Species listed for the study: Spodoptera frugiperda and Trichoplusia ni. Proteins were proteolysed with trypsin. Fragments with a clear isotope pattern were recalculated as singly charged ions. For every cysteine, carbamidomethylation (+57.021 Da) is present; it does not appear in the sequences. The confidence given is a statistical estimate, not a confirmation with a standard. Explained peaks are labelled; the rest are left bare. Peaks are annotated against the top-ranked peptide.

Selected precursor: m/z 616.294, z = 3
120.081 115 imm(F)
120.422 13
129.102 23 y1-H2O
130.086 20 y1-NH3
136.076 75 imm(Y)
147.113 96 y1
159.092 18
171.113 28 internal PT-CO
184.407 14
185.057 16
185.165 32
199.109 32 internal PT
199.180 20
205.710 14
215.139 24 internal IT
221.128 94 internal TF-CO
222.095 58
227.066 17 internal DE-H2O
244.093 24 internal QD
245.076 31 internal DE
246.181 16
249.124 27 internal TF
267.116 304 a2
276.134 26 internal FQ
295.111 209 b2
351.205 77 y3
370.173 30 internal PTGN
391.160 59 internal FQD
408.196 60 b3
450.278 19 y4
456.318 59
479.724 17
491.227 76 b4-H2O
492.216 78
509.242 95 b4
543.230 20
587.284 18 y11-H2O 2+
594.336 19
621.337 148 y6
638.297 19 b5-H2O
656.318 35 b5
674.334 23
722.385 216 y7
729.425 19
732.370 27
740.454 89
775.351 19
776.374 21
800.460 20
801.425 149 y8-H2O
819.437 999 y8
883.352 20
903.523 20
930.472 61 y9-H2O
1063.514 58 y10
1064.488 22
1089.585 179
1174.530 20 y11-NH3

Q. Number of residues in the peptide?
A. A total of 16 residues.

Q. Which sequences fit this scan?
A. MYITFQDEPTGNVGFK - very strong, 99%